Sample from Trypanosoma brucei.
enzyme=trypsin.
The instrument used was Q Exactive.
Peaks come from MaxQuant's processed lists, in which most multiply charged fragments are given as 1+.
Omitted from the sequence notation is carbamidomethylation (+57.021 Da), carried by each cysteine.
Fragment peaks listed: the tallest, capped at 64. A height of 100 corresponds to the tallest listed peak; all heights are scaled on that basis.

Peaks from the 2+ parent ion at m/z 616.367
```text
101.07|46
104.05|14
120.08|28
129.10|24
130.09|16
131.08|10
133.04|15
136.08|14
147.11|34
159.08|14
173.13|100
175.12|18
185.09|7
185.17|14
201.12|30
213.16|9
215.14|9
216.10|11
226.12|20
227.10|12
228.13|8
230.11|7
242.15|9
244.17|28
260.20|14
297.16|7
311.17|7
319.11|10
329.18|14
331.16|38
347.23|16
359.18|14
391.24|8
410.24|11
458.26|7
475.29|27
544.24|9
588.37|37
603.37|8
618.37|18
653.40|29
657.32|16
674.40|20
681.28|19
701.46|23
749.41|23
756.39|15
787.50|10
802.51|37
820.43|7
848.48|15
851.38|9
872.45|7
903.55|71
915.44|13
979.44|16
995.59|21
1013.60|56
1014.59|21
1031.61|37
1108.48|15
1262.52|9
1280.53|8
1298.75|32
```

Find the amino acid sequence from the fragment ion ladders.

With a charge of 2+, the precursor at m/z 616.367 amounts to 1230.719 Da as a neutral molecule.

y ions, from the C-terminus, starting at water plus a proton (19.018):
y1 147.11: +128.09 = K
y2 260.20: +113.09 = L/I
y3 347.23: +87.03 = S
y4 475.29: +128.06 = Q
y5 588.37: +113.08 = L/I
y6 701.46: +113.09 = L/I
y7 802.51: +101.05 = T
y8 903.55: +101.04 = T
y9 1031.61: +128.06 = Q
Mass difference, last y ion to MH+: 200.12 = possibly L/I + S, or T + V (order not shown)

b ions in order from the N-terminus, measured from a proton (1.007):
b2 201.12: +200.11 = possibly L/I + S, or T + V (order not shown)
b3 329.18: +128.06 = Q

So far the sequence reads [200.11]QTTLLQSLK, with masses in place of the unread parts. Mass does not tell L from I, so L stands for either.

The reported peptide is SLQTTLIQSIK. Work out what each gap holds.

200.11 Da is SL, whose residues add up to 200.116.
Its calculated mass is 1230.718 Da, and the precursor gives 1230.719.

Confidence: firm
Matched peaks: 101.07 [imm. Q], 129.10 [y1-H2O], 130.09 [y1-NH3], 147.11 [y1], 173.13 [a2], 201.12 [b2], 215.14 [int. TL], 216.10 [int. QS], 230.11 [int. QT], 242.15 [int. LQ], 260.20 [y2], 311.17 [b3-H2O], 329.18 [b3], 331.16 [int. QTT], 347.23 [y3], 458.26 [y4-NH3], 475.29 [y4], 588.37 [y5], 701.46 [y6], 802.51 [y7], 903.55 [y8], 1013.60 [y9-H2O], 1014.59 [y9-NH3], 1031.61 [y9]